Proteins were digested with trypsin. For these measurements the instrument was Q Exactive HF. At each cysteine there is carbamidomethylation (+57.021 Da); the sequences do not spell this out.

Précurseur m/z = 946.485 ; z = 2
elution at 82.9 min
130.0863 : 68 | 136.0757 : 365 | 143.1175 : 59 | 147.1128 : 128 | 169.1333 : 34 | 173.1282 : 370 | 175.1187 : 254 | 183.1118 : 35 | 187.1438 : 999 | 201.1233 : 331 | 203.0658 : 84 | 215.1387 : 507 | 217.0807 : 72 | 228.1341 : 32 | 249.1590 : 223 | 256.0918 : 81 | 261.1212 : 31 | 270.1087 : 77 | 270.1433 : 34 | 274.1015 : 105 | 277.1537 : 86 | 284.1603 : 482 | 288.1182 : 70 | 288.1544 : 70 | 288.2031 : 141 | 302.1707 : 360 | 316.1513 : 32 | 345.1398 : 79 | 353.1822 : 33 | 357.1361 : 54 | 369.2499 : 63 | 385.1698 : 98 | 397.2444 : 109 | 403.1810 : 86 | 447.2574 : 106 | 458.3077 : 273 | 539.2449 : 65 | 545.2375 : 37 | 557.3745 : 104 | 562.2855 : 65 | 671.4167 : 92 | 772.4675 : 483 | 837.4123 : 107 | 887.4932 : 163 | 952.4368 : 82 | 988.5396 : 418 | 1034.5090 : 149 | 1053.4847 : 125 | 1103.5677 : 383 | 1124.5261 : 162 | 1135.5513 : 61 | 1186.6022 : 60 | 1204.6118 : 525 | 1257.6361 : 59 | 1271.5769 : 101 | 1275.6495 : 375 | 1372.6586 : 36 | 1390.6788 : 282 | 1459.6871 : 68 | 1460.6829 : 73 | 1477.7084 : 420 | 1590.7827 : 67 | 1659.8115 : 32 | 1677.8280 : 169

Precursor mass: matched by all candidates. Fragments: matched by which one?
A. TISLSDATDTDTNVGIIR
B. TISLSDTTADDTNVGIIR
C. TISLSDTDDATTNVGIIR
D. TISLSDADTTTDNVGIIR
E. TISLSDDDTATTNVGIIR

The answer is TISLSDATDTDTNVGIIR, option A.

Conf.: secure
Explained peaks:
173.1282 → int(IS-CO)
175.1187 → y1
183.1118 → int(IS-H2O)
187.1438 → a2
201.1233 → int(IS)
203.0658 → int(SD)
215.1387 → b2
217.0807 → int(TD)
256.0918 → int(SDA-H2O)
270.1087 → int(DAT-H2O)
270.1433 → int(SLS-H2O)
274.1015 → int(SDA)
284.1603 → b3-H2O
288.1182 → int(DAT)
288.1544 → int(SLS)
288.2031 → y2
302.1707 → b3
316.1513 → int(LSD)
397.2444 → b4-H2O
403.1810 → int(SLSD)
458.3077 → y4
557.3745 → y5
671.4167 → y6
772.4675 → y7
887.4932 → y8
988.5396 → y9
1103.5677 → y10
1186.6022 → y11-H2O
1204.6118 → y11
1257.6361 → y12-H2O
1275.6495 → y12
1372.6586 → y13-H2O
1390.6788 → y13
1459.6871 → y14-H2O
1460.6829 → y14-NH3
1477.7084 → y14
1590.7827 → y15
1659.8115 → y16-H2O
1677.8280 → y16
Looks chimeric with: LYGSEAFATDFQDSAAAK [z=2] - y1 147.1128, b2 277.1537, y5 447.2574, y6 562.2855, y8 837.4123, y9 952.4368, y10 1053.4847, y11 1124.5261